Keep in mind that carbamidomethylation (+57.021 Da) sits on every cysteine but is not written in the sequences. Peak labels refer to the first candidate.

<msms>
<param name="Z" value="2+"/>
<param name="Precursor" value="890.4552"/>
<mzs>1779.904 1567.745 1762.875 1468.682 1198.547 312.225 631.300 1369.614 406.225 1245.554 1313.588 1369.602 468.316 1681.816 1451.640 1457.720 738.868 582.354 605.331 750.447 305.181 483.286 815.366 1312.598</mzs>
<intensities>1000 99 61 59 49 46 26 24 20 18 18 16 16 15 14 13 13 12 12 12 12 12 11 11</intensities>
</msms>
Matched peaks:
b3 312.225
y11 1369.602
y12-NH3 1451.640
y12 1468.682
y13 1567.745
Rank 1: LVVVEFSAKWCGPCK, about even, 60%
Precursor neutral mass: 1778.896 Da

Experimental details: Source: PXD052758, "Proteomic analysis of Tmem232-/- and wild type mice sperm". The sample is from Mus musculus. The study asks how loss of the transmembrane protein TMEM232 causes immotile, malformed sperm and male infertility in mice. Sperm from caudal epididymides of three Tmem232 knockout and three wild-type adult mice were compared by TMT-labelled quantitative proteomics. Protease used: trypsin. The experiment used timsTOF Pro as its mass spectrometer. Processing: isotope clusters collapsed and converted to charge 1; other peaks left as measured.